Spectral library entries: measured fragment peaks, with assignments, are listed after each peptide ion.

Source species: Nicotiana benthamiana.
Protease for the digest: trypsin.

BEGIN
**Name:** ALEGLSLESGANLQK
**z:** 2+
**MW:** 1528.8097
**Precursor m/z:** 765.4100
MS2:
296.163 | 33% (b3-H2O);
369.174 | 94%;
401.179 | 18%;
420.145 | 21%;
424.258 | 16%;
440.173 | 17%;
448.153 | 34%;
456.175 | 28%;
456.280 | 36%;
475.211 | 24%;
483.215 | 8%;
485.286 | 26%;
494.136 | 29%;
526.287 | 19%;
551.314 | 19%;
573.333 | 18% (y5);
584.724 | 25%;
599.287 | 21%;
613.628 | 20%;
619.521 | 19%;
621.368 | 17%;
630.365 | 80% (y6);
640.310 | 19%;
641.613 | 20%;
655.811 | 40%;
657.586 | 20%;
665.748 | 16%;
666.662 | 15%;
667.385 | 13%;
687.968 | 23%;
717.354 | 28%;
717.393 | 100% (y7);
730.392 | 27%;
744.449 | 15%;
745.437 | 20%;
747.897 | 30%;
757.387 | 26%;
786.368 | 11%;
806.314 | 8%;
813.282 | 27%;
813.444 | 20% (b8);
837.459 | 26%;
846.426 | 34% (y8);
846.455 | 41%;
881.431 | 12%;
900.419 | 23%;
942.478 | 24% (y9-NH3);
959.517 | 42% (y9);
959.546 | 19%;
1028.531 | 20% (b11);
1046.541 | 19% (y10);
1046.578 | 14%;
1046.706 | 9%;
1047.459 | 14%;
1047.561 | 19%;
1053.509 | 13%;
1086.613 | 12%;
1118.580 | 15%;
1159.623 | 14% (y11);
1216.630 | 12% (y12);
1217.668 | 15%;
1220.608 | 14%;
1239.546 | 15%;
1277.175 | 21%
END
Conf.: high

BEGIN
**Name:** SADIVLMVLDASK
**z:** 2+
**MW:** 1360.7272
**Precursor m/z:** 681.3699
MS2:
274.105 | 83% (b3);
284.086 | 61%;
420.206 | 62% (y4);
439.790 | 21%;
468.248 | 32% (b5-H2O);
469.246 | 53%;
517.736 | 49%;
527.841 | 42%;
565.779 | 35%;
584.641 | 57%;
591.668 | 28%;
632.354 | 62% (y6);
698.406 | 40%;
763.409 | 55% (y7);
764.425 | 63%;
830.455 | 44%;
876.492 | 50% (y8);
877.494 | 100%;
975.558 | 96% (y9)
END
Conf.: high